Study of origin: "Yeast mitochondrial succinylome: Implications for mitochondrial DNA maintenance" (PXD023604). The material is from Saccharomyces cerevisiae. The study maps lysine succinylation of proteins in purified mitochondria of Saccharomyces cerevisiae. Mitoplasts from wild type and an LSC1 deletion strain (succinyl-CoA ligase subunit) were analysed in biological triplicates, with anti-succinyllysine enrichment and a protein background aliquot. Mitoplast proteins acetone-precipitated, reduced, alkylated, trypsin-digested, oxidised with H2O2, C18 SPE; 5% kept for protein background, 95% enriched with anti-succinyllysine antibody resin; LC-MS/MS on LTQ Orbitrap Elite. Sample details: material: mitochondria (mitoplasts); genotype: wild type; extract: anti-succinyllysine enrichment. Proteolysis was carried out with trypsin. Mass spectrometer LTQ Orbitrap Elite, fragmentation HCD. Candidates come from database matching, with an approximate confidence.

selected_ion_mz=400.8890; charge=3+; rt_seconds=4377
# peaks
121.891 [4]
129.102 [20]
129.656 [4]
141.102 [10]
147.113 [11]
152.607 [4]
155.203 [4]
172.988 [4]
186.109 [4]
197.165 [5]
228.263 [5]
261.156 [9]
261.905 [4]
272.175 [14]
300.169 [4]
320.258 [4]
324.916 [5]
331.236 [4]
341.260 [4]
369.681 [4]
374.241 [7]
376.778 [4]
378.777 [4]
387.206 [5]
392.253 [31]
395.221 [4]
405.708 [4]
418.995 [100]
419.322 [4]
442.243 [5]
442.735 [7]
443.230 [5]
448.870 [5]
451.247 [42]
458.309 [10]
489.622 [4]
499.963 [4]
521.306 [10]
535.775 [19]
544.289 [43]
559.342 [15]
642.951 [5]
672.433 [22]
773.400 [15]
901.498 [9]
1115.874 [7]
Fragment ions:
147.113  y1
261.156  y2
374.241  y3
521.306  y4
773.400  y6
387.206  y6 2+
901.498  y7
451.247  y7 2+
544.289  y8 2+
300.169  b2
129.102  y1-H2O
442.243  y7-H2O 2+
442.735  y7-NH3 2+
535.775  y8-NH3 2+
405.708  b6-NH3 2+
272.175  a2
Putative peptide: LWKDHFINK (99%)
Mods: none; Chemical formula: C58H85N15O13; Calculated monoisotopic mass: 1199.6451 Da; Matched intensity: 43%; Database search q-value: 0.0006; From protein: 2-methoxy-6-polyprenyl-1,4-benzoquinol methylase, mitochondrial (COQ5, P49017); Position in protein: 92-100; Species: Saccharomyces cerevisiae; Precursor neutral mass: 1199.645 Da; Stretches of unproven order: D4-H5